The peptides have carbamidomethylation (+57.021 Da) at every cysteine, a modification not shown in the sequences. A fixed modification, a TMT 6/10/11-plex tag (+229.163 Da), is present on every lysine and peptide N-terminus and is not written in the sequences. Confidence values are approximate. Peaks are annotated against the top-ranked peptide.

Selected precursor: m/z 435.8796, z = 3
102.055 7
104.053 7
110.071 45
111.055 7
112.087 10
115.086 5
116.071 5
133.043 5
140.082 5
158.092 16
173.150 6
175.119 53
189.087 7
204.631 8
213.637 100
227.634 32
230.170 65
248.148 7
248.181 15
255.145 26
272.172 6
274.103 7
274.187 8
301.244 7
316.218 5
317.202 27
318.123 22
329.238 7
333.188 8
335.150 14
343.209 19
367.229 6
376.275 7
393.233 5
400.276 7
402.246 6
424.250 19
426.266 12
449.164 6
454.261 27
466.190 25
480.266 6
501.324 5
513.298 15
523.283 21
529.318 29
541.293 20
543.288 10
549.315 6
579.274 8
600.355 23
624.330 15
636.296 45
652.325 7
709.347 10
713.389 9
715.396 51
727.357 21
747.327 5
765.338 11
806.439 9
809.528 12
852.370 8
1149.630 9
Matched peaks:
- 230.170: tag ion
- 175.119: y1
- 110.071: H immonium
- 636.296: y5
- 227.634: b2 2+
- 454.261: b2
- 317.202: b1
- 466.190: y3
- 318.123: y2-NH3
- 523.283: b3-H2O
- 727.357: b5
- 541.293: b3
- 158.092: y1-NH3
- 513.298: a3
- 335.150: y2
- 426.266: a2
- 765.338: y6
- 112.087: R-NH3 immonium
- 709.347: b5-H2O
- 852.370: y7
- 579.274: y4
- 102.055: E immonium
- 652.325: b4-H2O
- 104.053: M immonium
- 274.103: int. SEG
- 449.164: y3-NH3
- 747.327: y6-H2O
- 133.043: C(cam) immonium
Peptide matches: {"SHSEGLMCR": "99%"}
Chemical formula: C49[13C]4H89N16[15N]O17S2
Theoretical neutral mass: 1304.6168 Da
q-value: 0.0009
Precursor neutral mass: 1304.617 Da

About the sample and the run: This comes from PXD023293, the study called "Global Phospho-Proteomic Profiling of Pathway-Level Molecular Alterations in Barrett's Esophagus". The analysed material came from Homo sapiens. Sample details: material: esophageal biopsy; multiplexed: Barrett's esophagus, paired adjacent normal and non-Barrett's control biopsies. The digesting enzyme was trypsin. The mass spectrometer was Q Exactive HF-X. Multiply charged fragments may be listed at their singly charged m/z, since the data were charge-deconvoluted.